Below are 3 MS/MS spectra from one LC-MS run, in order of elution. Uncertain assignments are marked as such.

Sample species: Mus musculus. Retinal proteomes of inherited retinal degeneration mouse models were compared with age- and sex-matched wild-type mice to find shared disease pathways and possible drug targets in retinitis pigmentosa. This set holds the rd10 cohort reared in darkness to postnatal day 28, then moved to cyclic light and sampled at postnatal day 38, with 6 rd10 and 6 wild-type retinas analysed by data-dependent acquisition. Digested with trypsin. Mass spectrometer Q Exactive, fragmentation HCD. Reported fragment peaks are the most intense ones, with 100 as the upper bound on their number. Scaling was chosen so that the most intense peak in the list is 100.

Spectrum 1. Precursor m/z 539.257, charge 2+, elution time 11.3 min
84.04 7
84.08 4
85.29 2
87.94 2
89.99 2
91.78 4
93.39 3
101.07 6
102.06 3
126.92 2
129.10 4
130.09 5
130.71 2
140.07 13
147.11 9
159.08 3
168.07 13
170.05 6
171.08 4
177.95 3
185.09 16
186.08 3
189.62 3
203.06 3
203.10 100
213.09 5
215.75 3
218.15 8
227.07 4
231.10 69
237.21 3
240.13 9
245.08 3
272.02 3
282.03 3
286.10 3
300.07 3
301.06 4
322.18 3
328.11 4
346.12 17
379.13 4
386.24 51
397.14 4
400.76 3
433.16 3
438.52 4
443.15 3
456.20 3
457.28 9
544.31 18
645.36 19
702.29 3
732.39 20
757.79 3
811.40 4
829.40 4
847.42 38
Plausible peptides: unknown

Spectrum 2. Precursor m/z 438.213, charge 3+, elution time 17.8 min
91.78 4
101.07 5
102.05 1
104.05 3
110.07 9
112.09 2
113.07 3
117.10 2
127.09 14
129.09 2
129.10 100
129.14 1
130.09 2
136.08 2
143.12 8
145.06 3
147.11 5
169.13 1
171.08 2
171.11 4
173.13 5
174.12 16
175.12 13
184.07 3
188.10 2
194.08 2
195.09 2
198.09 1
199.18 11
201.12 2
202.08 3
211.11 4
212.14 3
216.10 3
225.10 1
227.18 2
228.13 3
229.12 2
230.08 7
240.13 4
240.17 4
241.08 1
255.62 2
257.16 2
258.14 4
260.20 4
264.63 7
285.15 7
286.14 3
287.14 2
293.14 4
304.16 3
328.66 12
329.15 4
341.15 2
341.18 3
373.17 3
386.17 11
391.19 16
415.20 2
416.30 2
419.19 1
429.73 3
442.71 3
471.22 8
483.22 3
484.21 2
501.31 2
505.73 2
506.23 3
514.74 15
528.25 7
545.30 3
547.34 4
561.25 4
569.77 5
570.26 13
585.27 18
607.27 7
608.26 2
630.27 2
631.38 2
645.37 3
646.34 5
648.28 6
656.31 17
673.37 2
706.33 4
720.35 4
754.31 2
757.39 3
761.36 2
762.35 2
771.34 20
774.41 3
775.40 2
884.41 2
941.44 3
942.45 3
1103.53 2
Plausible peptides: no confident match

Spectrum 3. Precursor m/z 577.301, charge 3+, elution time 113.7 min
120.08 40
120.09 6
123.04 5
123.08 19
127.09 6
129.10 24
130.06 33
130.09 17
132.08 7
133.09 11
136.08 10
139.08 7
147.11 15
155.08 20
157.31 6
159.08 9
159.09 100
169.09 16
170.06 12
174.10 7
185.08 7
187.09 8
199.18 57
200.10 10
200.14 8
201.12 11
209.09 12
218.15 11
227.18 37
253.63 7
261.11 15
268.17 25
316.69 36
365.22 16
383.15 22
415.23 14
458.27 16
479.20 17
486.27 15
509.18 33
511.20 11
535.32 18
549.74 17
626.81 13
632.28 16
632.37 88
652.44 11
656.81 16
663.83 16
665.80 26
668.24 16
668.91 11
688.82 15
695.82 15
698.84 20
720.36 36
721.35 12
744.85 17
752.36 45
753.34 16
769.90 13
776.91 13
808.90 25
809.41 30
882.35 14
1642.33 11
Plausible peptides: unassigned